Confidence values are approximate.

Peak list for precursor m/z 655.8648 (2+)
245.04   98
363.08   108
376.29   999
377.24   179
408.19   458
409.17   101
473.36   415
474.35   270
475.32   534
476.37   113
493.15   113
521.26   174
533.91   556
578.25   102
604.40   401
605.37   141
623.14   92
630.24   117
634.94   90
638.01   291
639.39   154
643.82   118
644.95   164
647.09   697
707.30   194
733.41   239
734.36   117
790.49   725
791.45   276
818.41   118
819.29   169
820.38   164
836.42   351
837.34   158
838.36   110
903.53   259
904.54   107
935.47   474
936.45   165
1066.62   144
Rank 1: [TMT6plex]-M[Oxidation]MAEQVK[TMT6plex] [likely]; or [TMT6plex]-M[Oxidation]MAQEVK[TMT6plex] [unlikely]; or [TMT6plex]-MM[Oxidation]AEQVK[TMT6plex] [unlikely]
Source protein: SLAIN motif-containing protein 1 (SLAIN1, Q8ND83)
Measured neutral mass: 1309.715 Da
Annotated peaks, taking the likeliest candidate: 376.29 y_1; 647.09 prec-H2O²⁺; 475.32 y_2; 935.47 b_6; 836.42 b_5; 377.24 b_1; 819.29 b_5-NH3; 936.45 b_6+i; 837.34 b_5+i; 818.41 b_5-H2O; 476.37 y_2+i

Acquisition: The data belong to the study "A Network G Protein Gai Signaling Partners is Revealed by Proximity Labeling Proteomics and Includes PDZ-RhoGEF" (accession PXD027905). Source organism: Homo sapiens. For digestion, trypsin was used. MS instrument: Orbitrap Fusion | fragmentation: CID. Expect fragment mass errors of up to 0.5 m/z.